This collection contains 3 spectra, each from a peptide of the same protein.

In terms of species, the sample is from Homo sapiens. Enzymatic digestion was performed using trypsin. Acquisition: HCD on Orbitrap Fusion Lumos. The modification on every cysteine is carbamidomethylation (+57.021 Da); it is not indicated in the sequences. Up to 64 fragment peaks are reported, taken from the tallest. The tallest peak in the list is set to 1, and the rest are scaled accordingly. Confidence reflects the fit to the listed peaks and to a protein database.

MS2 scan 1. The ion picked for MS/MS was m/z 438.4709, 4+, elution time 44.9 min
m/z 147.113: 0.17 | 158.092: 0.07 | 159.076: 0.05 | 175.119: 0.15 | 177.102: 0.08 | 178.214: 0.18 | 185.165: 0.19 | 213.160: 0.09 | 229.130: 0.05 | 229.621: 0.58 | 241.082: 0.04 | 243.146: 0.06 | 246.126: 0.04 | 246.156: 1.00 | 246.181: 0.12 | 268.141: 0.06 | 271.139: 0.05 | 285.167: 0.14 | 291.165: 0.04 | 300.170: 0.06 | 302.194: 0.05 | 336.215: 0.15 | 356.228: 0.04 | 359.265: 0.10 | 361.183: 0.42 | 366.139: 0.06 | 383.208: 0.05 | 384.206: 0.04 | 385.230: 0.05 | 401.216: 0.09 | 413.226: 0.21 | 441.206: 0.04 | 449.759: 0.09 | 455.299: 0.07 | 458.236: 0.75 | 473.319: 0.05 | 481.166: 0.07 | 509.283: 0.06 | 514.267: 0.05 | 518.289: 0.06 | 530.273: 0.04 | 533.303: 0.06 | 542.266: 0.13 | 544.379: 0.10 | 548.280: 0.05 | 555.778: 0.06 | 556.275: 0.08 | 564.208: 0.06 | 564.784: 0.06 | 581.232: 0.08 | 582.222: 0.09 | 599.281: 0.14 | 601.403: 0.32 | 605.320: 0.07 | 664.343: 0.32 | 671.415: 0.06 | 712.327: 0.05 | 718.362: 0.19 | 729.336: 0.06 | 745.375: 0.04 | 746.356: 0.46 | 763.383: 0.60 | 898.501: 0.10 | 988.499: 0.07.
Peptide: RQQEGFK(gg)GTFPDAR (99%)
Matched peaks:
m/z 147.113: 0.17 ? | 158.092: 0.07 y(1)-17 | 159.076: 0.05 internal-GT | 175.119: 0.15 y(1) | 177.102: 0.08 ? | 178.214: 0.18 ? | 185.165: 0.19 ? | 213.160: 0.09 ? | 229.130: 0.05 y(2)-17 | 229.621: 0.58 y(4)^2 | 241.082: 0.04 ? | 243.146: 0.06 ? | 246.126: 0.04 ? | 246.156: 1.00 y(2) | 246.181: 0.12 ? | 268.141: 0.06 b(2)-17 | 271.139: 0.05 ? | 285.167: 0.14 b(2) | 291.165: 0.04 ? | 300.170: 0.06 ? | 302.194: 0.05 ? | 336.215: 0.15 ? | 356.228: 0.04 ? | 359.265: 0.10 ? | 361.183: 0.42 y(3) | 366.139: 0.06 ? | 383.208: 0.05 ? | 384.206: 0.04 ? | 385.230: 0.05 a(3) | 401.216: 0.09 internal-K(gg)GT | 413.226: 0.21 b(3) | 441.206: 0.04 y(4)-17 | 449.759: 0.09 ? | 455.299: 0.07 ? | 458.236: 0.75 y(4) | 473.319: 0.05 ? | 481.166: 0.07 ? | 509.283: 0.06 ? | 514.267: 0.05 ? | 518.289: 0.06 ? | 530.273: 0.04 ? | 533.303: 0.06 ? | 542.266: 0.13 b(4) | 544.379: 0.10 ? | 548.280: 0.05 internal-FK(gg)GT | 555.778: 0.06 ? | 556.275: 0.08 ? | 564.208: 0.06 ? | 564.784: 0.06 b(9)-18^2 | 581.232: 0.08 ? | 582.222: 0.09 ? | 599.281: 0.14 ? | 601.403: 0.32 ? | 605.320: 0.07 ? | 664.343: 0.32 ? | 671.415: 0.06 ? | 712.327: 0.05 ? | 718.362: 0.19 a(6) | 729.336: 0.06 b(6)-17 | 745.375: 0.04 ? | 746.356: 0.46 b(6) | 763.383: 0.60 ? | 898.501: 0.10 ? | 988.499: 0.07 b(7).

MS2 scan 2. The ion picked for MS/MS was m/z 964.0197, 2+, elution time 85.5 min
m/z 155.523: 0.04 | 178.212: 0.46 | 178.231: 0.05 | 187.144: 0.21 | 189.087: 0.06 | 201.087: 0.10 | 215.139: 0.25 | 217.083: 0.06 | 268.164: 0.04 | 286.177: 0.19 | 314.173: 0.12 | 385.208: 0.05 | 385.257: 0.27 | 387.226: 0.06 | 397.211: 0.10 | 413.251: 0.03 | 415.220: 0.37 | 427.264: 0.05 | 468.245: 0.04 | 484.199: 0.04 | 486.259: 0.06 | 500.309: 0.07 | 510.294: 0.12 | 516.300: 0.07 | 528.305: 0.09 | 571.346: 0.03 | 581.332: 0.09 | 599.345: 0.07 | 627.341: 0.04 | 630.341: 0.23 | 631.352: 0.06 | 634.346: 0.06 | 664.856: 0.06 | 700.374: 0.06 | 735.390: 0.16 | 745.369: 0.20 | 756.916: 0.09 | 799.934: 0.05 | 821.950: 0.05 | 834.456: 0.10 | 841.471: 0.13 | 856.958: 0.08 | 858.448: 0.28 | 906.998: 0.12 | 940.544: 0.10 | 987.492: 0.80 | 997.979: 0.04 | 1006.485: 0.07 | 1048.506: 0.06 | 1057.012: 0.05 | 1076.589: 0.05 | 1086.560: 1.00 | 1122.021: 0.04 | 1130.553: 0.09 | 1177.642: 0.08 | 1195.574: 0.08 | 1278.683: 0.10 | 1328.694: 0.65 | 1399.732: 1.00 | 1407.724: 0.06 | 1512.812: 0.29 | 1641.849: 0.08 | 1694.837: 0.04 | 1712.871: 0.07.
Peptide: TLAEIAK(gg)VELDNMPLR (99%)
Matched peaks:
m/z 155.523: 0.04 ? | 178.212: 0.46 ? | 178.231: 0.05 ? | 187.144: 0.21 a(2) | 189.087: 0.06 ? | 201.087: 0.10 internal-AE | 215.139: 0.25 b(2) | 217.083: 0.06 ? | 268.164: 0.04 b(3)-18 | 286.177: 0.19 b(3) | 314.173: 0.12 internal-LAE | 385.208: 0.05 internal-AEIA | 385.257: 0.27 y(3) | 387.226: 0.06 a(4) | 397.211: 0.10 b(4)-18 | 413.251: 0.03 internal-AK(gg)V | 415.220: 0.37 b(4) | 427.264: 0.05 internal-IAK(gg) | 468.245: 0.04 ? | 484.199: 0.04 ? | 486.259: 0.06 ? | 500.309: 0.07 a(5) | 510.294: 0.12 b(5)-18 | 516.300: 0.07 y(4) | 528.305: 0.09 b(5) | 571.346: 0.03 a(6) | 581.332: 0.09 b(6)-18 | 599.345: 0.07 b(6) | 627.341: 0.04 ? | 630.341: 0.23 y(5) | 631.352: 0.06 ? | 634.346: 0.06 ? | 664.856: 0.06 y(10)^2 | 700.374: 0.06 y(11)^2 | 735.390: 0.16 ? | 745.369: 0.20 y(6) | 756.916: 0.09 y(12)^2 | 799.934: 0.05 ? | 821.950: 0.05 ? | 834.456: 0.10 ? | 841.471: 0.13 b(7) | 856.958: 0.08 y(14)^2 | 858.448: 0.28 y(7) | 906.998: 0.12 ? | 940.544: 0.10 b(8) | 987.492: 0.80 y(8) | 997.979: 0.04 ? | 1006.485: 0.07 ? | 1048.506: 0.06 ? | 1057.012: 0.05 ? | 1076.589: 0.05 ? | 1086.560: 1.00 y(9) | 1122.021: 0.04 ? | 1130.553: 0.09 ? | 1177.642: 0.08 ? | 1195.574: 0.08 ? | 1278.683: 0.10 ? | 1328.694: 0.65 y(10) | 1399.732: 1.00 y(11) | 1407.724: 0.06 ? | 1512.812: 0.29 y(12) | 1641.849: 0.08 y(13) | 1694.837: 0.04 ? | 1712.871: 0.07 y(14).

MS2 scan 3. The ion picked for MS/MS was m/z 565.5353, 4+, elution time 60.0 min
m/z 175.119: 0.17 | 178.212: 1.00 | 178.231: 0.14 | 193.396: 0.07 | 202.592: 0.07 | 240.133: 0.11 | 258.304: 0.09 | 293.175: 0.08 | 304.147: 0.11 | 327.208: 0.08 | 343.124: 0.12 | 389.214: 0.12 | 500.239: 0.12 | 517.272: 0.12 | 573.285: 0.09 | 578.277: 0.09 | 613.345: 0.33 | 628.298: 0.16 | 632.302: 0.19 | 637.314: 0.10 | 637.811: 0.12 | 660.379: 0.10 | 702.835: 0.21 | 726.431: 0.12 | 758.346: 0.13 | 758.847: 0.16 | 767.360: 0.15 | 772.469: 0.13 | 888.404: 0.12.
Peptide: WK(gg)ALIEMEKQQQDQVDR (99%)
Matched peaks:
m/z 175.119: 0.17 y(1) | 178.212: 1.00 ? | 178.231: 0.14 ? | 193.396: 0.07 ? | 202.592: 0.07 ? | 240.133: 0.11 ? | 258.304: 0.09 ? | 293.175: 0.08 ? | 304.147: 0.11 ? | 327.208: 0.08 ? | 343.124: 0.12 ? | 389.214: 0.12 y(3) | 500.239: 0.12 y(4)-17 | 517.272: 0.12 y(4) | 573.285: 0.09 ? | 578.277: 0.09 ? | 613.345: 0.33 b(4) | 628.298: 0.16 y(10)-18^2 | 632.302: 0.19 y(5) | 637.314: 0.10 y(10)^2 | 637.811: 0.12 y(10)^2 iso1 | 660.379: 0.10 ? | 702.835: 0.21 y(11)^2 | 726.431: 0.12 b(5) | 758.346: 0.13 y(12)-18^2 | 758.847: 0.16 y(12)-17^2 | 767.360: 0.15 y(12)^2 | 772.469: 0.13 ? | 888.404: 0.12 y(7).

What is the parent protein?
Non-POU domain-containing octamer-binding protein (NONO, Q15233).

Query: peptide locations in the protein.
TLAEIAKVELDNMPLR (120-135), WKALIEMEKQQQDQVDR (271-287), RQQEGFKGTFPDAR (365-378).

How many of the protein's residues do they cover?
That is 47 of 471 residues, so 10%.